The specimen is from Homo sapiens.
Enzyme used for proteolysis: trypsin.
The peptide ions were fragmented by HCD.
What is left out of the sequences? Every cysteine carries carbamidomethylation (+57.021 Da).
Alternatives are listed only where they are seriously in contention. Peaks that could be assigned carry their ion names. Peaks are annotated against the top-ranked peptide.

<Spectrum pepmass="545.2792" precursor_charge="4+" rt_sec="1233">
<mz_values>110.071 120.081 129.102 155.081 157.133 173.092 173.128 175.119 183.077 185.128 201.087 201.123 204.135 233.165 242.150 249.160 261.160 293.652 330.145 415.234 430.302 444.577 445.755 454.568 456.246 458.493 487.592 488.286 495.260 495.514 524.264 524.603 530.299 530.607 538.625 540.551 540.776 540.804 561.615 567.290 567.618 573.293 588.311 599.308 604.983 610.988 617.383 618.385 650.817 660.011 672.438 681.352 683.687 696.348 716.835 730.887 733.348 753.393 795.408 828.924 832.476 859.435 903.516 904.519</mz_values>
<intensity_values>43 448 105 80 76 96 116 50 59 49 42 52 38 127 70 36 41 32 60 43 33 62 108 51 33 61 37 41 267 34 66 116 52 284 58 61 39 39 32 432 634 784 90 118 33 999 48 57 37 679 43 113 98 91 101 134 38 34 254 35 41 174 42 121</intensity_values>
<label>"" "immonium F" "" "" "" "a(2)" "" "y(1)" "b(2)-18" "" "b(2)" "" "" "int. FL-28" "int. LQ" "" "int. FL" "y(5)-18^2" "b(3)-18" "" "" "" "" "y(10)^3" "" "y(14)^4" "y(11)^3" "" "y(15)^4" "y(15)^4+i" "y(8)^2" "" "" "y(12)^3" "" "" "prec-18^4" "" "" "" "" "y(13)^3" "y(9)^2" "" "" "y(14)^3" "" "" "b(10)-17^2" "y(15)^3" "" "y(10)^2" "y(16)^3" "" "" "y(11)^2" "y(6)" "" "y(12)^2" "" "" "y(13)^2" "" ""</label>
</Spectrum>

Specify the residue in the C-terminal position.
Residue: arginine (R).

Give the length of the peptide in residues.
Residue count: 17.

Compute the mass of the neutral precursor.
Applying (m/z − 1.00728) × 4 yields 2177.088 Da.

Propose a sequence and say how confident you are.
EAFLQEVWKWKEEKGDR
Confidence: 0.99